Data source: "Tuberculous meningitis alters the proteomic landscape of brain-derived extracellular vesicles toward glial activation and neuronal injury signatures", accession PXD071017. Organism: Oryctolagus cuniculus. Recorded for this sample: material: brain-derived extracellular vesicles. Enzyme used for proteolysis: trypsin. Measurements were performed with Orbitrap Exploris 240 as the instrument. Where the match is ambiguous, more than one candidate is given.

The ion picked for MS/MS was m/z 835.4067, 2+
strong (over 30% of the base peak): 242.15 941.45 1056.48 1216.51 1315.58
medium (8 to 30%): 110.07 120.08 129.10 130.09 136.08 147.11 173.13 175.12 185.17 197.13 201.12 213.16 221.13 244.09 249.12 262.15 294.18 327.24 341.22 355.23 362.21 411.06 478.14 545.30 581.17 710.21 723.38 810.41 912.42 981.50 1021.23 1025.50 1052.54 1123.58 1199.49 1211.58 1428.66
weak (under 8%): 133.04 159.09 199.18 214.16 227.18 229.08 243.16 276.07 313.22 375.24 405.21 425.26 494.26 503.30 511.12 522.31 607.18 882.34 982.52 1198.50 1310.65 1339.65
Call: GAILVC(cam)DMSSNFLSR (very high)
Modified residues: carbamidomethylation on C6 | Formula: C70H116N20O23S2 | Monoisotopic mass: 1668.7964 Da | Precursor error: +1.5 ppm | Share of listed intensity explained: 59% | Bonds covered: 11 of 14 | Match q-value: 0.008
Annotated peaks:
120.08: immonium F
133.04: immonium C(cam)
173.13: int LS-CO
175.12: y1
185.17: int LV-CO
199.18: int IL-CO
201.12: int LS
213.16: int LV
214.16: a3
227.18: int IL
242.15: b3
262.15: y2
276.07: int C(cam)D
327.24: a4
355.23: b4
375.24: y3
522.31: y4
723.38: y6
810.41: y7
941.45: y8
1056.48: y9
1198.50: y10-H2O
1199.49: y10-NH3
1216.51: y10
1315.58: y11
1428.66: y12